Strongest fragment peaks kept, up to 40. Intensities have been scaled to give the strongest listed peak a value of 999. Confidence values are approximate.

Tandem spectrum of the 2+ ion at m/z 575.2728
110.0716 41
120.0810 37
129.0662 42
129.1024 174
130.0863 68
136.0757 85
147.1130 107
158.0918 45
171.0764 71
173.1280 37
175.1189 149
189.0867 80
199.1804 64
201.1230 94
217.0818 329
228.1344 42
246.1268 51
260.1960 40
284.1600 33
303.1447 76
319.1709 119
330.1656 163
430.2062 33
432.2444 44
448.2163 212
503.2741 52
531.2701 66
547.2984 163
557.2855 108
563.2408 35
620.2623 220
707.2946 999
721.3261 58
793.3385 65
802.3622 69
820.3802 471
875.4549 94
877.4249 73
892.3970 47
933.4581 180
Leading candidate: TDLLSGDESGR
Probability correct: 99%
Competing matches: none close
Molecular formula: C45H76N14O21; Error: +0.1 ppm; Backbone bonds with an ion: 8 of 10; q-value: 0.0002; Organism: Apis mellifera; Observed mass: 1148.531 Da
Labelled peaks: [(175.12, "y1+"), (319.17, "y3+"), (448.22, "y4+"), (563.24, "y5+"), (620.26, "y6+"), (707.29, "y7+"), (820.38, "y8+"), (933.46, "y9+"), (217.08, "b2+"), (330.17, "b3+"), (158.09, "y1-NH3+"), (430.21, "y4-H2O+"), (802.36, "y8-H2O+"), (189.09, "a2+"), (173.13, "int(LS-CO)"), (201.12, "int(LS)")]

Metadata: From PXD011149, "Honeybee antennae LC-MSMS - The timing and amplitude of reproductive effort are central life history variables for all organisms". Organism: Apis mellifera. The study asks why honey bees selected for royal jelly production raise far more queens, focusing on sensory differences in nurse bees. Antennal proteomes of nurse bees from unselected Italian bees and royal jelly bees (3 colonies each) were compared by label-free quantification. Proteins were cut into peptides with trypsin. Which instrument? Q Exactive.